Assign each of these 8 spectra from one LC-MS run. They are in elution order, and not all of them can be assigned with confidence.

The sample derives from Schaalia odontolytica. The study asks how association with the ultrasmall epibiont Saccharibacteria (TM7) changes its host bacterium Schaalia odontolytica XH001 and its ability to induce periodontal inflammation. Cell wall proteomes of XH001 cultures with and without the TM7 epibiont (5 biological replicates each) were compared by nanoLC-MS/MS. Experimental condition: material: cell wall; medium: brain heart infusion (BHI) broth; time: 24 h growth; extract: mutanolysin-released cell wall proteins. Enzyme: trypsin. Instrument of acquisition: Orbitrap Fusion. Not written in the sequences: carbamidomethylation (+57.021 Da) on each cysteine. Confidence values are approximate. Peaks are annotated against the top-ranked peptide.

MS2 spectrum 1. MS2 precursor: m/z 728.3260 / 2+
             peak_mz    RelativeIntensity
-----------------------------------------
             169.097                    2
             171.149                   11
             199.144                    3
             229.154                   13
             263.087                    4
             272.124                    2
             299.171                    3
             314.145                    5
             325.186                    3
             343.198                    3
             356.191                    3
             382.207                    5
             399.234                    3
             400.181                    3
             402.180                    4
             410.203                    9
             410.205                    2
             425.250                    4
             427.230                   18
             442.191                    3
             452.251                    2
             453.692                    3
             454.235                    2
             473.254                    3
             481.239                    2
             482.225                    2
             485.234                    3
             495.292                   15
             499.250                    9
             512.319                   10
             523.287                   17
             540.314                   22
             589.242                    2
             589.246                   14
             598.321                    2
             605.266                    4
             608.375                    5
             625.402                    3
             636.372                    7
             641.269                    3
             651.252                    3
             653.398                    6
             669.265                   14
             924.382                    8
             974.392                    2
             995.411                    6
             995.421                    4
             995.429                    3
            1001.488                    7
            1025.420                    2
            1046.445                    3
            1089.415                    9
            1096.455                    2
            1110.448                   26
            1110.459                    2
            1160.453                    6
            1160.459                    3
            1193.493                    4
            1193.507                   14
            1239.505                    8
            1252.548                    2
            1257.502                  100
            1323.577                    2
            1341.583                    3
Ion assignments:
m/z 263.087: y2
m/z 589.246: y6
m/z 974.392: y9
m/z 1089.415: y10
m/z 1160.453: y11
m/z 1257.502: y12
m/z 199.144: b2
m/z 1025.420: y10-CH4SO
m/z 1096.455: y11-CH4SO
m/z 1193.507: y12-CH4SO
m/z 1239.505: y12-H2O
m/z 171.149: a2
m/z 442.191: PSAAD internal
m/z 669.265: PADM[Oxidation]TH internal
Sequence: VVPADM[Oxidation]THPSAADE
Estimated confidence: 80%
Could also be: another sequence or form, probability 20%

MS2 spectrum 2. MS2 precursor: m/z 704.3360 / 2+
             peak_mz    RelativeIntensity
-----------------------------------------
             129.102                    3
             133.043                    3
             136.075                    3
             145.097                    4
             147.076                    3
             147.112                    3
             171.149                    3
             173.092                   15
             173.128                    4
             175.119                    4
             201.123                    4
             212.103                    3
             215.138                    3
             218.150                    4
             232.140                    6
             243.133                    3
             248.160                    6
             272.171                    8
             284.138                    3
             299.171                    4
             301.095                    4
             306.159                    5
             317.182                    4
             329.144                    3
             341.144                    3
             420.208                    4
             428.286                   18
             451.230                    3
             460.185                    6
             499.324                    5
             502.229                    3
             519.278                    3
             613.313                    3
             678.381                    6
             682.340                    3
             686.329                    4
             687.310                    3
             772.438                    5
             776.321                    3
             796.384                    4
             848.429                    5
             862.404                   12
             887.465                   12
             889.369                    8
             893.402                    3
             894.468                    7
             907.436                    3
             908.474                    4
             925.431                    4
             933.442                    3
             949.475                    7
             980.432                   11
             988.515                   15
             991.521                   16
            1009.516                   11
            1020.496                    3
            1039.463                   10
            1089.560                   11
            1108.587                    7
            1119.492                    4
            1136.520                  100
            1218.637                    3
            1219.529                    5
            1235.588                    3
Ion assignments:
m/z 147.112: y1
m/z 248.160: y2
m/z 420.208: y4
m/z 519.278: y5
m/z 682.340: y6
m/z 796.384: y7
m/z 925.431: y8
m/z 1039.463: y9
m/z 1136.520: y10
m/z 1235.588: y11
m/z 173.092: b2
m/z 129.102: y1-H2O
m/z 1119.492: y10-NH3
m/z 145.097: a2
m/z 341.144: PNE internal
m/z 136.075: imm. Y
Sequence: TAVPNENYVGDTK
Estimated confidence: 90%
Could also be: none
Matched intensity: 39% | Termini: one end was not made by the enzyme

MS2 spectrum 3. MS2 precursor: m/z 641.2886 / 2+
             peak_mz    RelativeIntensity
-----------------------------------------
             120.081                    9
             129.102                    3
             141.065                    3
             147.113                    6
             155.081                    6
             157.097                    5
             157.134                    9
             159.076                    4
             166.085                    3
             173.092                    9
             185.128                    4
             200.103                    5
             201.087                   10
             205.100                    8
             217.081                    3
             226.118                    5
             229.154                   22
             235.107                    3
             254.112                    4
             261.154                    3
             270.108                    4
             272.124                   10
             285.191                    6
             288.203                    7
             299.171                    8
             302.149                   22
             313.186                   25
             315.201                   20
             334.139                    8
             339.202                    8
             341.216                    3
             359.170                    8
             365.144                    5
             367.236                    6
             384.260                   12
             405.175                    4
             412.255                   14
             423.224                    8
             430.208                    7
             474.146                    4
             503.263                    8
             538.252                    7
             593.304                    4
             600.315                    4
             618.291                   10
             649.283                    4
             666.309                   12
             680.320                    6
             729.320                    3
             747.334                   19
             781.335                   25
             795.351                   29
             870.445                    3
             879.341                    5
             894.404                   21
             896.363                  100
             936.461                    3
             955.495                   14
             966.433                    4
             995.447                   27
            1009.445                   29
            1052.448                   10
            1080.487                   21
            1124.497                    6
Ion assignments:
m/z 147.113: y1
m/z 423.224: y3
m/z 538.252: y4
m/z 666.309: y5
m/z 781.335: y6
m/z 896.363: y7
m/z 1009.445: y8
m/z 1080.487: y9
m/z 201.087: b2
m/z 272.124: b3
m/z 129.102: y1-H2O
m/z 649.283: y5-NH3
m/z 879.341: y7-NH3
m/z 254.112: b3-H2O
m/z 173.092: a2
m/z 474.146: DDQD internal
m/z 120.081: imm. F
Sequence: EAAIDDQDFEK selected as M+1
Estimated confidence: 99%
Could also be: none
Matched intensity: 39%

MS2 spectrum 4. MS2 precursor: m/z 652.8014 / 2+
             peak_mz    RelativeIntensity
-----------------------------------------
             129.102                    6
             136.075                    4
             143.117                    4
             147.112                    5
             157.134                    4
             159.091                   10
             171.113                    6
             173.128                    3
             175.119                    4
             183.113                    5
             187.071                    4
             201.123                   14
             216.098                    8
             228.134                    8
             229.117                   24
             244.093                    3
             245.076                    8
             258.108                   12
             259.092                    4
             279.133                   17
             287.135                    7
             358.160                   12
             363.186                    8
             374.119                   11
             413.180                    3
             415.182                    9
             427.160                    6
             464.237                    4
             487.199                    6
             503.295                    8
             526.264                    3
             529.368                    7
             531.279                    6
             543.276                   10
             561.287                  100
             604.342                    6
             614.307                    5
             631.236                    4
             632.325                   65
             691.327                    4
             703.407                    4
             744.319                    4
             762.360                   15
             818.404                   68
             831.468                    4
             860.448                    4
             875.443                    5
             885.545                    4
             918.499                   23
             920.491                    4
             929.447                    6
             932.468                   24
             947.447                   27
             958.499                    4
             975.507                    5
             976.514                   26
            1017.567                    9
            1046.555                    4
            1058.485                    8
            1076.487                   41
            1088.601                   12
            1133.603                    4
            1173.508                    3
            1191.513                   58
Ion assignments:
m/z 147.112: y1
m/z 363.186: y3
m/z 464.237: y4
m/z 561.287: y5
m/z 632.325: y6
m/z 818.404: y7
m/z 947.447: y8
m/z 1076.487: y9
m/z 1191.513: y10
m/z 229.117: b2
m/z 358.160: b3
m/z 487.199: b4
m/z 744.319: b6
m/z 129.102: y1-H2O
m/z 543.276: y5-H2O
m/z 614.307: y6-H2O
m/z 1058.485: y9-H2O
m/z 1173.508: y10-H2O
m/z 201.123: a2
m/z 245.076: DE internal
m/z 259.092: EE internal
m/z 374.119: DEE internal
m/z 415.182: PTTD internal
m/z 159.091: imm. W
Sequence: IDEEWAPTTDK
Estimated confidence: 99%
Could also be: none
Matched intensity: 63% | Termini: one end was not made by the enzyme

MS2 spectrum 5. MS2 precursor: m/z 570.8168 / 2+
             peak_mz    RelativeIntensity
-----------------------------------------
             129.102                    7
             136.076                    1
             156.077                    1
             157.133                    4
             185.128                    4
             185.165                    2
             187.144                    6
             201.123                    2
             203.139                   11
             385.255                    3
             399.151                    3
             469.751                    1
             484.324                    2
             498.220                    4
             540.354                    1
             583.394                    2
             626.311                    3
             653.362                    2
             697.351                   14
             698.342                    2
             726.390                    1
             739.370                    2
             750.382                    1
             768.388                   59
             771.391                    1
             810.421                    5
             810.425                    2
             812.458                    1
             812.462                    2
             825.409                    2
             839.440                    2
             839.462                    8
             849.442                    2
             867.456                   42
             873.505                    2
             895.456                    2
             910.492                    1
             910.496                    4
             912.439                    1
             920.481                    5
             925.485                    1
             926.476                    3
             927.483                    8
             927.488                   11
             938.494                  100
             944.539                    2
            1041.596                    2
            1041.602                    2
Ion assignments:
m/z 203.139: y2
m/z 771.391: y8
m/z 653.362: b7
m/z 768.388: b8
m/z 867.456: b9
m/z 938.494: b10
m/z 469.751: b10++
m/z 185.128: y2-H2O
m/z 750.382: b8-H2O
m/z 849.442: b9-H2O
m/z 920.481: b10-H2O
m/z 839.462: a9
m/z 910.496: a10
m/z 399.151: PGED internal
m/z 498.220: PGEDV internal
Sequence: AGLKPGEDVALA
Estimated confidence: 85%
Could also be: another sequence or form, probability 15%
Matched intensity: 71% | Termini: one end was not made by the enzyme

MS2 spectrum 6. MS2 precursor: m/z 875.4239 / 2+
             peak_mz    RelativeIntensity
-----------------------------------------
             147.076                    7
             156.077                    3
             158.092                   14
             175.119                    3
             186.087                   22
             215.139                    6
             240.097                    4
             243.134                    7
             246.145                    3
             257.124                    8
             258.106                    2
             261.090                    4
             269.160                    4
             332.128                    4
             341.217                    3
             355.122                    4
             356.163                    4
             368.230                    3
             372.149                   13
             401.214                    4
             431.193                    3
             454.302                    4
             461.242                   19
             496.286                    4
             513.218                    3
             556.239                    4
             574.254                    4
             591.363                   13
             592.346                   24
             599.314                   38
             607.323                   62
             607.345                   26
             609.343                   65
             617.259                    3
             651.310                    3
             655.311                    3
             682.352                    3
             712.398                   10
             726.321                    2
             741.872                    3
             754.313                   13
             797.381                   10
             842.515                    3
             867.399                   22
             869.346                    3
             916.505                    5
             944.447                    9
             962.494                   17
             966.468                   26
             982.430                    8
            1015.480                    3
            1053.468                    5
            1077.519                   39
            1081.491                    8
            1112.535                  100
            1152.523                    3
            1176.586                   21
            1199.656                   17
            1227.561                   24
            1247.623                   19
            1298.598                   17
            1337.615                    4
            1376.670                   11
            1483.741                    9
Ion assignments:
m/z 175.119: y1
m/z 401.214: y3
m/z 599.314: y5
m/z 712.398: y6
m/z 962.494: y8
m/z 1077.519: y9
m/z 1176.586: y10
m/z 1247.623: y11
m/z 1376.670: y12
m/z 243.134: b2
m/z 574.254: b5
m/z 158.092: y1-NH3
m/z 356.163: b3-H2O
m/z 556.239: b5-H2O
m/z 655.311: b6-H2O
m/z 215.139: a2
m/z 332.128: MEA internal
m/z 431.193: MEAV internal
m/z 461.242: SYIP internal
Sequence: ELMEAVDSYIPTPER
Estimated confidence: 99%
Could also be: none
Matched intensity: 28% | Termini: one end was not made by the enzyme

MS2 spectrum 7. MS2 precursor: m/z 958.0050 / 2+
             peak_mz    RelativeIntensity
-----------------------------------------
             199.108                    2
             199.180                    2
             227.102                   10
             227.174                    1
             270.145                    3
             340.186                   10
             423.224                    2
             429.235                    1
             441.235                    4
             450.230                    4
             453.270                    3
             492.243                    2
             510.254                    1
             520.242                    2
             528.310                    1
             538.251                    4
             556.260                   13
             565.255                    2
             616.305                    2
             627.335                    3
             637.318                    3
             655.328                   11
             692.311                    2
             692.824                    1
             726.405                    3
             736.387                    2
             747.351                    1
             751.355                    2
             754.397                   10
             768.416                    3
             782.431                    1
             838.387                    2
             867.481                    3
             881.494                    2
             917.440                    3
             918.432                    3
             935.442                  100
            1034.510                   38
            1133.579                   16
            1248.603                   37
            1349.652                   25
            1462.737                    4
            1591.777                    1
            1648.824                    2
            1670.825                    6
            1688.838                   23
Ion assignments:
m/z 450.230: y4
m/z 565.255: y5
m/z 751.355: y7
m/z 838.387: y8
m/z 935.442: y9
m/z 1034.510: y10
m/z 1133.579: y11
m/z 1248.603: y12
m/z 1349.652: y13
m/z 1462.737: y14
m/z 1591.777: y15
m/z 1688.838: y16
m/z 227.174: b2
m/z 453.270: b4
m/z 782.431: b7
m/z 881.494: b8
m/z 917.440: y9-H2O
m/z 1670.825: y16-H2O
m/z 199.180: a2
m/z 199.108: PE-CO internal
m/z 227.102: PE internal
m/z 340.186: LPE internal
m/z 429.235: LTDV internal
m/z 441.235: PELT internal
m/z 556.260: PELTD internal
m/z 655.328: PELTDV internal
Sequence: LLPELTDVVPSSVDTSSR
Estimated confidence: 99%
Could also be: none
Matched intensity: 86% | Termini: one end was not made by the enzyme

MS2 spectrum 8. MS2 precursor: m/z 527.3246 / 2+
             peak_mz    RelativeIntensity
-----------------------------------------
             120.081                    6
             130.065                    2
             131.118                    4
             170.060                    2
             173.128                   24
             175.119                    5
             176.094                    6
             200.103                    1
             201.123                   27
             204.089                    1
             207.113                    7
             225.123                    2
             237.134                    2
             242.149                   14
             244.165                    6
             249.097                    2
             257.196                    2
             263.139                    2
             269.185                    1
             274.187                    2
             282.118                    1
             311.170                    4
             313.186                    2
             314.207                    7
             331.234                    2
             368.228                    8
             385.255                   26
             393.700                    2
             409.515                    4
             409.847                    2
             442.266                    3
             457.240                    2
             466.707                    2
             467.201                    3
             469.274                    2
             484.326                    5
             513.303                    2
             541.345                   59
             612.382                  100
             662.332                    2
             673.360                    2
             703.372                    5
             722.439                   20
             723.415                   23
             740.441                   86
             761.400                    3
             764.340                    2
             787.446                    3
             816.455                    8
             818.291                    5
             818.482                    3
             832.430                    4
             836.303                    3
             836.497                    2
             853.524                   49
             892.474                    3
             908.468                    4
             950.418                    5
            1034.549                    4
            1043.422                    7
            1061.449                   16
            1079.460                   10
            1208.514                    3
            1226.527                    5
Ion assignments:
m/z 175.119: y1
m/z 385.255: y3
m/z 484.326: y4
m/z 541.345: y5
m/z 612.382: y6
m/z 740.441: y7
m/z 853.524: y8
m/z 201.123: b2
m/z 314.207: b3
m/z 442.266: b4
m/z 513.303: b5
m/z 368.228: y3-NH3
m/z 723.415: y7-NH3
m/z 836.497: y8-NH3
m/z 173.128: a2
m/z 200.103: QA internal
m/z 242.149: LQ internal
m/z 313.186: LQA internal
Sequence: SLLQAGVPLR
Estimated confidence: 99%
Could also be: none
Matched intensity: 70% | Termini: one end was not made by the enzyme